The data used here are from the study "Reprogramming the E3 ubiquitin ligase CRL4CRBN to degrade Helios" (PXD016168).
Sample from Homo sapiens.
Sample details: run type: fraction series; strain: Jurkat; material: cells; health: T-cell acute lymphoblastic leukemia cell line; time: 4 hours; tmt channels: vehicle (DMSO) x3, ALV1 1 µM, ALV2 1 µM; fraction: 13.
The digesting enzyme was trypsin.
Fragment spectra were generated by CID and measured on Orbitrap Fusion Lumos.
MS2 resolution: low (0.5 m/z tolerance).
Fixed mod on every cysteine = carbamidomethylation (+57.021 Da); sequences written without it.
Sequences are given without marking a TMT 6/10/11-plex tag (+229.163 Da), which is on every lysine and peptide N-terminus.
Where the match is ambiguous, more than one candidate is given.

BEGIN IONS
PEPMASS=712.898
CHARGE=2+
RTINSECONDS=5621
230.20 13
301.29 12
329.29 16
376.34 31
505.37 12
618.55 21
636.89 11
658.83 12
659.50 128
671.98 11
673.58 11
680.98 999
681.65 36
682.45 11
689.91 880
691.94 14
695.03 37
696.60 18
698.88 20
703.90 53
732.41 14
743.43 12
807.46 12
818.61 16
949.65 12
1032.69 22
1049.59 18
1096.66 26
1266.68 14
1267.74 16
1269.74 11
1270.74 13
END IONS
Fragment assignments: 376.34 y1 +K, 505.37 y2 +E, 618.55 y3 +L, 1096.66 y7, 329.29 b1 +V, 807.46 b5, 1049.59 b7 +LE, 1032.69 b7-NH3, 301.29 a1, 703.90 prec-H2O^2
Leading candidate: VM[Oxidation]MAELEK
How sure: leaning, 75%
Alternative assignments: VMM[Oxidation]AELEK [doubtful, 15%]
Species: Homo sapiens